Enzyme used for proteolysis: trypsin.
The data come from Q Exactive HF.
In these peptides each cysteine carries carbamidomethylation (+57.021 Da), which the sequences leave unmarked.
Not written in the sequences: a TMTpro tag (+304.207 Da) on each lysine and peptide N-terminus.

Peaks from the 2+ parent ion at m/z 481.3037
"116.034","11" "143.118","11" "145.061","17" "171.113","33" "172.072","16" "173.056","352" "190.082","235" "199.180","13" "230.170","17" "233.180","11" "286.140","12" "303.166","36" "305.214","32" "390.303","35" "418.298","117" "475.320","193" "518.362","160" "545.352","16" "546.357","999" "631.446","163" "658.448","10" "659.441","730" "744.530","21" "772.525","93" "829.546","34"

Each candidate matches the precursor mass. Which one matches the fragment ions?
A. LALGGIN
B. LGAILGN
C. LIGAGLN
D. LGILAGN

The answer is LGAILGN, option B. Count the b and y ions that match: 4 for A, 8 for B, 4 for C and 5 for D.

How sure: 95%
Annotated peaks:
- y1-17, 116.03
- int(LG-28), 143.12
- int(LG), 171.11
- y2-18, 172.07
- y2-17, 173.06
- y2, 190.08
- y3-17, 286.14
- y3, 303.17
- whole tag, 305.21
- a1, 390.30
- b1, 418.30
- b2, 475.32
- a3, 518.36
- b3, 546.36
- a4, 631.45
- b4, 659.44
- a5, 744.53
- b5, 772.53
- b6, 829.55